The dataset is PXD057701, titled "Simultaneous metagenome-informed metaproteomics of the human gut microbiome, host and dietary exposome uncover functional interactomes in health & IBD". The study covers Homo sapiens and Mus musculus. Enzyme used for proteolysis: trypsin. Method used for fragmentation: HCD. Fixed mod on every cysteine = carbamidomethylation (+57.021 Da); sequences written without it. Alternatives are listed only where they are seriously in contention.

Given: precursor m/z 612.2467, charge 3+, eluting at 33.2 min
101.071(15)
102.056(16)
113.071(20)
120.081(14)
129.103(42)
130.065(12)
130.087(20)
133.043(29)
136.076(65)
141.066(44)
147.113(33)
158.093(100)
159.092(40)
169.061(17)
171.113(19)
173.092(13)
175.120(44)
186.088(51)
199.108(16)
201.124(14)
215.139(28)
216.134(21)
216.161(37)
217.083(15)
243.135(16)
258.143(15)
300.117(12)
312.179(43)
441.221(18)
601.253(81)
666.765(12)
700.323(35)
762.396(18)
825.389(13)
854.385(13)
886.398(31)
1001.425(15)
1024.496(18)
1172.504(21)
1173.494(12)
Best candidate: NADTTCGNDWVCEHR, 0.99
Modifications: only the fixed ones
Elemental formula: C72H107N25O28S2
Calculated monoisotopic mass: 1833.7159 Da
Error: +1.3 ppm
Matched intensity: 52%
Bonds covered: 10 of 14
Precursor neutral mass: 1833.718 Da
Order not shown by the fragments: N1-A2, D3-T5, G7-N8
Fragment annotation: immonium E = 102.056 | immonium C(cam) = 133.043 | a2+ = 158.093 | immonium W = 159.092 | b2-NH3+ = 169.061 | y1+ = 175.120 | b2+ = 186.088 | int DT = 217.083 | y2+ = 312.179 | y3+ = 441.221 | y4+ = 601.253 | y10++ = 666.765 | y5+ = 700.323 | y6+ = 886.398 | y7+ = 1001.425 | y9+ = 1172.504